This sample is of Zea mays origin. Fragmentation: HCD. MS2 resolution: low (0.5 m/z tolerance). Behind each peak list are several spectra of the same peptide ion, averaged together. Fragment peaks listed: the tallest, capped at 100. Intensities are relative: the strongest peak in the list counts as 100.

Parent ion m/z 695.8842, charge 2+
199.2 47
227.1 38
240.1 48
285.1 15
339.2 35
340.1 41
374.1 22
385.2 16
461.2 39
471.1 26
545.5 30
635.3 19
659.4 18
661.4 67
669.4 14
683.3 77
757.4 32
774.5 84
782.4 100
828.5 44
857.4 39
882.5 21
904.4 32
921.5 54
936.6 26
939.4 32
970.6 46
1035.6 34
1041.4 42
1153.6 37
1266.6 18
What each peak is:
| m/z | ion |
|---|---|
| 240.1 | b(2)-18 |
| 339.2 | b(3)-18 |
| 340.1 | b(3)-17 |
| 461.2 | y(4) |
| 545.5 | y(5)-17 |
| 661.4 | y(6) |
| 774.5 | y(7) |
| 921.5 | y(8) |
Match: QEVLM[+15.9949]LVTNSLK
Confidence in the match: 90%
Other possibilities: n/a
Mods: oxidation on M5 | Intensity explained: 33% | Bond coverage: 4 of 11 | Order not fixed by the main ion series: Q1-L4, V7-T8, N9-K12